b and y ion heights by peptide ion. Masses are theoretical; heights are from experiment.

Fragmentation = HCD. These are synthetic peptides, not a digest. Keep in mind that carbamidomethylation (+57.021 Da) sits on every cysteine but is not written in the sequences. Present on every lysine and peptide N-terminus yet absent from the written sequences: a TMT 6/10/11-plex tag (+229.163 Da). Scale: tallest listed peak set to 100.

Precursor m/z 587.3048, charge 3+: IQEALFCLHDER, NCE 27
175.12 13 y1
278.63 22 y4^2
304.16 94 y2
335.17 14 y5^2
343.25 5 b1
415.18 31 y6^2
419.19 22 y3
471.31 8 b2
488.72 42 y7^2
545.26 10 y8^2
556.25 66 y4
580.78 10 y9^2
600.36 41 b3
669.33 42 y5
671.39 88 b4
728.88 100 b10^2
784.48 88 b5
793.40 10 b11^2
829.36 60 y6
931.55 27 b6
976.43 38 y7
1089.51 7 y8
1091.58 14 b7
1204.66 8 b8

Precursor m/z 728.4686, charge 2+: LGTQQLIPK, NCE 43
343.25 16 b1
376.28 15 y1
400.28 11 b2
473.33 100 y2
501.32 12 b3
586.41 7 y3
629.38 18 b4
699.50 2 y4
757.44 44 b5
827.56 1 y5
870.52 31 b6
955.61 4 y6
983.61 11 b7

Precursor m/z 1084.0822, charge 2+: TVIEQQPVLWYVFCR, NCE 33
175.12 29 y1
331.22 74 b1
335.15 9 y2
430.29 100 b2
482.22 21 y3
543.37 84 b3
581.29 19 y4
672.41 74 b4
744.35 25 y5
800.47 69 b5
928.53 90 b6
930.43 33 y6
1043.51 21 y7
1124.65 16 b8
1142.58 7 y8
1237.74 27 b9
1239.63 96 y9
1367.69 19 y10
1423.81 8 b10
1495.75 22 y11
1624.79 20 y12
1737.88 12 y13

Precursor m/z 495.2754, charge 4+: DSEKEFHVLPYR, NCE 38
175.12 23 y1
218.12 4 y3^2
338.18 4 y2
345.20 5 b1
392.73 7 y6^2
432.23 3 b2
435.24 71 y3
444.57 18 b7^3
459.77 24 b4^2
466.26 1 y7^2
477.59 3 b8^3
515.29 2 b9^3
524.29 96 b5^2
548.32 43 y4
561.27 4 b3
597.82 100 b6^2
647.39 26 y5
666.35 19 b7^2
784.45 3 y6

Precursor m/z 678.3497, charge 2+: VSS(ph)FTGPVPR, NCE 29
175.12 50 y1
272.17 100 y2
329.24 82 b1
416.27 31 b2
468.29 25 y4
525.31 70 y5
626.36 36 y6
773.43 75 y7
831.39 7 b5
888.41 11 b6
1084.53 24 b8

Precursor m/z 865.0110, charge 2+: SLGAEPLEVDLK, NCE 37
317.20 46 b1
376.28 42 y1
430.29 26 b2
487.31 32 b3
489.36 100 y2
558.34 45 b4
604.39 28 y3
687.39 87 b5
703.46 22 y4
784.44 8 b6
832.50 13 y5
897.52 11 b7
945.58 4 y6
1026.57 19 b8
1042.63 48 y7
1125.64 6 b9
1171.68 6 y8
1240.66 22 b10
1299.74 9 y10
1353.75 3 b11
1412.82 4 y11